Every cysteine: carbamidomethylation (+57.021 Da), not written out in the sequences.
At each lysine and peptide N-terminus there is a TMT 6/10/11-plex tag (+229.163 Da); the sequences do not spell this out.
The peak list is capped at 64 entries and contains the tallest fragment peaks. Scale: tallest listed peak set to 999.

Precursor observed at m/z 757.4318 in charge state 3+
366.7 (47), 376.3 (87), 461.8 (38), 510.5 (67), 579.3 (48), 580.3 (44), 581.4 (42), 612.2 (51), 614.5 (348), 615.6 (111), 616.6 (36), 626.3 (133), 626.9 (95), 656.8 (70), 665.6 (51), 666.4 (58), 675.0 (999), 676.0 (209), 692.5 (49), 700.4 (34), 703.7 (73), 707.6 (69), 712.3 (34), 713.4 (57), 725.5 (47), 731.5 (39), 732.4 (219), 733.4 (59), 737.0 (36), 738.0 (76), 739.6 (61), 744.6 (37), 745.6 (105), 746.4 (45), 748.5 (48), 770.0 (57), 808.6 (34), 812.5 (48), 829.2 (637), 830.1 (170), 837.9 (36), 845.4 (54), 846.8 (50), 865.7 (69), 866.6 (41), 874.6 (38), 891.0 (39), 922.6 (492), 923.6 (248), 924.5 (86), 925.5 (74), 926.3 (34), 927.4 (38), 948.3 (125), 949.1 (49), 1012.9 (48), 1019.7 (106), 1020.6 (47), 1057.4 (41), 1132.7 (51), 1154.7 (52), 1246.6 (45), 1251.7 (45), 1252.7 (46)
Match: SALLPPGGPPPPDLPGSKD
Confidence: 0.99
Calculated mass: 2269.2724 Da | Mass error: +0.5 ppm | Explained intensity: 59% | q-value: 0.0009 | From protein: Transient receptor potential cation channel subfamily M member 4 (TRPM4, Q8TD43) | Protein positions: 1196-1214 | Protein's organism: Homo sapiens | Order taken from the database: S1-L4, P11-D13, P15-D19
Interpreted peaks:
mz,ion
366.7,y5^2+
510.5,b9^2+
614.5,b4
615.6,b4 M+1
626.3,y10^2+
675.0,y11^2+
713.4,b13^2+
732.4,y5
733.4,y5 M+1
770.0,b14^2+
808.6,b6
829.2,y15^2+
865.7,b7
866.6,b7 M+1
922.6,b8
923.6,b8 M+1
1019.7,b9
1020.6,b9 M+1
1154.7,y9
1251.7,y10

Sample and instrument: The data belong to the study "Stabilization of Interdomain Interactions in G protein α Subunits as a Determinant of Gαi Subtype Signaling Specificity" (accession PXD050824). Species: Homo sapiens. Cleaved with trypsin. Instrument and fragmentation method: Orbitrap Fusion, CID. Fragments were measured at unit resolution, so match them within 0.5 m/z.